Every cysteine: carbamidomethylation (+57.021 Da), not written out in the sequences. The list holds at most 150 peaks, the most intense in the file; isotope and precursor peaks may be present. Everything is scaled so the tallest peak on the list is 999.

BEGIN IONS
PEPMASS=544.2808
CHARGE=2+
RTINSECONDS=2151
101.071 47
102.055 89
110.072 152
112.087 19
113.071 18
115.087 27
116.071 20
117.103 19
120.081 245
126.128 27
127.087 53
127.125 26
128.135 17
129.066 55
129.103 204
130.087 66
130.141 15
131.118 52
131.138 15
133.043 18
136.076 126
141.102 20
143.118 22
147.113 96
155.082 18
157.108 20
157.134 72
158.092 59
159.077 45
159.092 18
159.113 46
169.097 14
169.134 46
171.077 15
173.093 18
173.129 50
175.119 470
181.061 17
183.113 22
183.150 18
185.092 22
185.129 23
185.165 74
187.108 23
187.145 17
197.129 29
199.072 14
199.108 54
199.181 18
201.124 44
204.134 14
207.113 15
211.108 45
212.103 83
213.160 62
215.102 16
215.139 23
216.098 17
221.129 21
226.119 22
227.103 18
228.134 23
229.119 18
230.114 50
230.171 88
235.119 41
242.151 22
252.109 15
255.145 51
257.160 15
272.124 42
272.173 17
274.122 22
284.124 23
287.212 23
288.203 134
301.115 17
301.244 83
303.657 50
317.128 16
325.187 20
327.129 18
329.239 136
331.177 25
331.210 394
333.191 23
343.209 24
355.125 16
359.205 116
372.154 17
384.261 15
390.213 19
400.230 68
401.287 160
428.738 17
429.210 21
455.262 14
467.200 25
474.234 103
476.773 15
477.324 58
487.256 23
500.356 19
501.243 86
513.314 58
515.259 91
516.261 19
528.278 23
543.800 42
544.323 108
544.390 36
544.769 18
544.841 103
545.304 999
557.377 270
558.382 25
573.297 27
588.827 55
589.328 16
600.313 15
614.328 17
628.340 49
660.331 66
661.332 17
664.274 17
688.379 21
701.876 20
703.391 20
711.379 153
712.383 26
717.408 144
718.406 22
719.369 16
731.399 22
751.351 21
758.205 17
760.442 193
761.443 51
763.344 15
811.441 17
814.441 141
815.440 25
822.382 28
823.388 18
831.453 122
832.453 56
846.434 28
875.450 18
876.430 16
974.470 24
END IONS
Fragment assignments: 101.071 is a2 | 112.087 is Imm-R-NH3 | 120.081 is Imm-F | 129.066 is b2 | 157.108 is y1-H2O | 158.092 is y1-NH3 | 175.119 is y1 | 212.103 is b3-H2O | 226.119 is int GAP | 230.114 is b3 | 255.145 is y2-NH3 | 272.124 is int VN[Deamidated]G | 272.173 is y2 | 343.209 is y3 | 400.230 is y4 | 474.234 is b5 | 515.259 is y5 | 516.261 is y5 M+1 | 573.297 is b6 | 614.328 is y6 | 711.379 is y7 | 712.383 is y7 M+1
Potential peptides: {"AGTFPVN[Deamidated]GAPR": 0.99}
Mods: deamidation on N7
Monoisotopic mass: 1086.5458 Da
Precursor error: +1.1 ppm
Cleavages seen: 9 of 10
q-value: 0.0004
Protein match: Choline/ethanolamine transporter FLVCR1 (FLVCR1, Q9Y5Y0)
Residues: 44-54
Taxon: Homo sapiens
Residues the ladder does not order: A1-G2

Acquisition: Conditions of this sample: material: SDS-PAGE gel band of immunoprecipitate; treatment: immunoprecipitation with monoclonal antibody; extract: antibody pull-down, in-gel digest. The enzyme used for digestion was trypsin. Fragmentation mode: HCD.